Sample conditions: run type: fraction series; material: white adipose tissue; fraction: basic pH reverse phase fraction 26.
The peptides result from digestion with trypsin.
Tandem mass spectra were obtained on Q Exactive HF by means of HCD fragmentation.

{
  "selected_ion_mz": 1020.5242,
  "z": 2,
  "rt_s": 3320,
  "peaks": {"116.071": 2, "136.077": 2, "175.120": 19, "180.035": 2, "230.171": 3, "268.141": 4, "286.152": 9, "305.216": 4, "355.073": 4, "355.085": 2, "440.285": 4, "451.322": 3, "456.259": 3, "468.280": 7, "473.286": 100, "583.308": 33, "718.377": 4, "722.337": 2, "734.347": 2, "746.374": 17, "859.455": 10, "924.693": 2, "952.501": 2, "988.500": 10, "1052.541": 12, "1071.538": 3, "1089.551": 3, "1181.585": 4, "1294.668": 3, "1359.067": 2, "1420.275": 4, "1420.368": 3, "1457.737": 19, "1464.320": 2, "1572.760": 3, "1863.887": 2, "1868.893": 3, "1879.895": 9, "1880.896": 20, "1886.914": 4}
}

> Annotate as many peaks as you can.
{"175.120": "y1 +R", "473.286": "y4 +GIQ", "1052.541": "y9", "1181.585": "y10 +E", "1294.668": "y11 +I", "1457.737": "y12 +Y", "1572.760": "y13 +D", "468.280": "b1 +(+304.21)-Y", "583.308": "b2 +D", "746.374": "b3 +Y", "859.455": "b4 +I", "988.500": "b5 +E", "1089.551": "b6 +T", "286.152": "y2-NH3", "456.259": "y4-NH3", "734.347": "y6-NH3", "1071.538": "b6-H2O", "440.285": "a1", "718.377": "a3", "136.077": "imm(Y)", "305.216": "tag ion"}

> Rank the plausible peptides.
(+304.21)-YDYIETVTYDGIQR (0.99)

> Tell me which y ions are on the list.
y1, y4, y9, y10, y11, y12 and y13.

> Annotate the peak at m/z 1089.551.
The peak at m/z 1089.551 is assigned to b6, which represents the first 6 residues (YDYIET), charge 1+.

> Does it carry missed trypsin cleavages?
Zero.

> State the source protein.
Low-density lipoprotein receptor-related protein 2 (Lrp2, A2ARV4), residues 577 to 590.